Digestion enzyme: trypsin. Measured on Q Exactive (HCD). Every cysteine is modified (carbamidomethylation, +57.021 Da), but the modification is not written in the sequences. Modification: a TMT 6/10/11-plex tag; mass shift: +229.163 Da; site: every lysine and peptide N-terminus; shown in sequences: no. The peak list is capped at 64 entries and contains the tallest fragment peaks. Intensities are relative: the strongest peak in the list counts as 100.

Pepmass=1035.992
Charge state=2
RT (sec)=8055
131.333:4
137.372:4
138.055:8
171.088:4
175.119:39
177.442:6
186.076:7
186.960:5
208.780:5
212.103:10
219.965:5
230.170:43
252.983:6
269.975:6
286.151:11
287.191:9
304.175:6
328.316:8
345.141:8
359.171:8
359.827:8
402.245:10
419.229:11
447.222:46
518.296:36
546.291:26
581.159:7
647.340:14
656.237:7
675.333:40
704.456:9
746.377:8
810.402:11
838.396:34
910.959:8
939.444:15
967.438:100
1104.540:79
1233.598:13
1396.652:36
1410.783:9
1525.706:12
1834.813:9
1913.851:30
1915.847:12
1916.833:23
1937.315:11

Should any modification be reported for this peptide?
Negative.

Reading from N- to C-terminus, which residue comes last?
It is arginine (R).

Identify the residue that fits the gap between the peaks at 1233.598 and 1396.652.
Delta = 163.054; match: tyrosine (Y) (residue mass 163.063).

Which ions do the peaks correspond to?
175.119 [y1 +R], 402.245 [y3 +VQ], 746.377 [y6 +SQE], 1104.540 [y9 +PNF], 1233.598 [y10 +E], 1396.652 [y11 +Y], 1525.706 [y12 +E], 287.191 [b1 +G], 447.222 [b2 +C], 546.291 [b3 +V], 675.333 [b4 +E], 838.396 [b5 +Y], 967.438 [b6 +E], 286.151 [y2-NH3], 419.229 [a2], 518.296 [a3], 647.340 [a4], 810.402 [a5], 939.444 [a6], 212.103 [internal-PN], 345.141 [internal-SQE], 359.171 [internal-PNF], 230.170 [cleaved tag]

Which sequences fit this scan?
GCVEYEPNFSQEVQR
Match confidence: confident
Other possibilities: -

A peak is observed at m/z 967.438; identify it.
What appears at m/z 967.438 is b6, namely the first 6 residues (GCVEYE), charge 1+.